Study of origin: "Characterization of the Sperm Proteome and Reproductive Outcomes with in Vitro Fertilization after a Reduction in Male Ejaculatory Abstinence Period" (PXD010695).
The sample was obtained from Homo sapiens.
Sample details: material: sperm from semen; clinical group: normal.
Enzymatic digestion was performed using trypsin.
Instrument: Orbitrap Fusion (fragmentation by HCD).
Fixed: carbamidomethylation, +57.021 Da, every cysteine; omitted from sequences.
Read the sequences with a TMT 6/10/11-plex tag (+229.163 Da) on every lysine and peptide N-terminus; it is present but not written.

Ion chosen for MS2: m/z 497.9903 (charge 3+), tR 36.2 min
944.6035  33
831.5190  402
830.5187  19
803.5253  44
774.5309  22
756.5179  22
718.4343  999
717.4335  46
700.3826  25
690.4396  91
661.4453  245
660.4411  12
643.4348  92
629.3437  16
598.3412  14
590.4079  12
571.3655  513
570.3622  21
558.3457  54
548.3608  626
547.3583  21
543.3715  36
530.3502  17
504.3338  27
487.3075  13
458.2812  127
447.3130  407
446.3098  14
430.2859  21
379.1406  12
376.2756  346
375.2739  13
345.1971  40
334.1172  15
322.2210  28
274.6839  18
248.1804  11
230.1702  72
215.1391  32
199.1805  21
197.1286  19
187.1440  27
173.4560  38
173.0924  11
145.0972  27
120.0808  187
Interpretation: DLLFILTAK [0.99]
Modified residues: only the fixed ones | Molecular formula: C66[13C]8H124N12[15N]2O17 | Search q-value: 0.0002 | Protein: DNA damage-binding protein 1 (DDB1, Q16531) | Protein positions: 75-83 | Taxon: Homo sapiens | Order not shown by the fragments: none
Fragment ions:
  120.0808 immonium F
  145.0972 TA-CO internal
  173.0924 TA internal
  187.1440 LT-CO internal
  197.1286 LT-H2O internal
  215.1391 LT internal
  230.1702 cleaved tag
  274.6839 y3++
  322.2210 y4-H2O++
  345.1971 b1+
  376.2756 y1+
  430.2859 a2+
  447.3130 y2+
  458.2812 b2+
  530.3502 y3-H2O+
  543.3715 a3+
  548.3608 y3+
  571.3655 b3+
  643.4348 y4-H2O+
  661.4453 y4+
  690.4396 a4+
  718.4343 b4+
  756.5179 y5-H2O+
  774.5309 y5+
  803.5253 a5+
  831.5190 b5+
  944.6035 b6+